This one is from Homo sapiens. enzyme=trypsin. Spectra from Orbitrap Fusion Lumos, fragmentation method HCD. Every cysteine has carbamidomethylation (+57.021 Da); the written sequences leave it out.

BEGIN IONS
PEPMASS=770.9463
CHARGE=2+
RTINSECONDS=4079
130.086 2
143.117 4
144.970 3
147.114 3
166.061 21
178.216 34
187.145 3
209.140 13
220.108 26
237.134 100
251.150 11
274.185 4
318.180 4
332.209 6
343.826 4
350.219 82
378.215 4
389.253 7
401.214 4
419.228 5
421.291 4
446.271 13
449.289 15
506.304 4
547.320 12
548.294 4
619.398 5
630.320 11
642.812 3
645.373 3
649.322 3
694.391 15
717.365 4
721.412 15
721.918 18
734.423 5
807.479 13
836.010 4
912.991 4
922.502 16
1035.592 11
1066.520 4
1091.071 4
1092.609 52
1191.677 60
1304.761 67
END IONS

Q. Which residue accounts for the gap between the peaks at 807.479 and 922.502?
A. A gap of 115.023 fits aspartate (D), residue mass 115.027.

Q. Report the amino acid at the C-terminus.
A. K, lysine.

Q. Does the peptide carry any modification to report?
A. Yes, it is modified: a diglycine remnant of ubiquitin on K12.

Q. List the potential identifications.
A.
1) VHLVGIDIFTGK[+114.0429]K (99%)

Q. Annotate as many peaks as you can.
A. [(130.09, "y1-NH3"), (147.11, "y1"), (209.14, "a2"), (237.13, "b2"), (251.15, "int HL"), (332.21, "b3-H2O"), (350.22, "b3"), (389.25, "y2"), (401.21, "int TGK[+114.0429]"), (419.23, "int IFTG"), (421.29, "a4"), (446.27, "y3"), (449.29, "b4"), (506.30, "b5"), (547.32, "y4"), (619.40, "b6"), (694.39, "y5"), (721.41, "y12^2"), (721.92, "y12^2+i"), (734.42, "b7"), (807.48, "y6"), (922.50, "y7"), (1035.59, "y8"), (1092.61, "y9"), (1191.68, "y10"), (1304.76, "y11")]